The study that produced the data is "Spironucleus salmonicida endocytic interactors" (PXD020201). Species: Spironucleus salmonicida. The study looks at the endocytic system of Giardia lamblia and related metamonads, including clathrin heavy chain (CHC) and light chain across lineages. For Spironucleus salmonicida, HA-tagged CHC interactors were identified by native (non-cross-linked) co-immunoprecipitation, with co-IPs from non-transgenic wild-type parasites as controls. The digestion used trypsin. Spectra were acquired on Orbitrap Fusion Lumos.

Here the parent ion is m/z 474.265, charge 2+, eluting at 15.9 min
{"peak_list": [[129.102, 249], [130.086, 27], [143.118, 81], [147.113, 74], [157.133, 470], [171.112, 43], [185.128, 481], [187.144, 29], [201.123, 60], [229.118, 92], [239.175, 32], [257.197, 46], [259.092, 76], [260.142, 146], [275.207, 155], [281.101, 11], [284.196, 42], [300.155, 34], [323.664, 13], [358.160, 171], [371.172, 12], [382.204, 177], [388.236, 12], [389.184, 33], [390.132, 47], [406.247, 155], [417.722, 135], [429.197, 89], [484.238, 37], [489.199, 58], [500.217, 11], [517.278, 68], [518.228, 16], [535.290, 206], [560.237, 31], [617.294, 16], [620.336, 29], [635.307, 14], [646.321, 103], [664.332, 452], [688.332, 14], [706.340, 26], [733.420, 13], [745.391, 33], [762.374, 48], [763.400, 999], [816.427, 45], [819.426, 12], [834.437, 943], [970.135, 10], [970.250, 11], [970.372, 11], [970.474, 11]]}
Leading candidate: IAVEEMKK - 99%
PTMs: none
Theoretical neutral mass: 946.5158 Da
From protein: Uncharacterized protein (SS50377_11797, V6LUZ0)
Location: 150-157
Taxon: Spironucleus salmonicida
Stretches of unproven order: none
Annotation:
y1-H2O: 129.102
y1-NH3: 130.086
internal AV-CO: 143.118
y1: 147.113
a2: 157.133
internal AV: 171.112
b2: 185.128
internal VE-CO: 201.123
internal VE: 229.118
y2-H2O: 257.197
internal EE: 259.092
internal MK: 260.142
y2: 275.207
b3: 284.196
internal AVE: 300.155
y5-H2O^2+: 323.664
internal VEE: 358.160
internal EMK-H2O: 371.172
y6^2+: 382.204
y3-H2O: 388.236
internal EMK: 389.184
internal EEM: 390.132
y3: 406.247
y7^2+: 417.722
internal AVEE: 429.197
internal VEEM: 489.199
y4-H2O: 517.278
internal EEMK: 518.228
y4: 535.290
y5-H2O: 646.321
y5: 664.332
y6-H2O: 745.391
y6: 763.400
y7-H2O: 816.427
y7: 834.437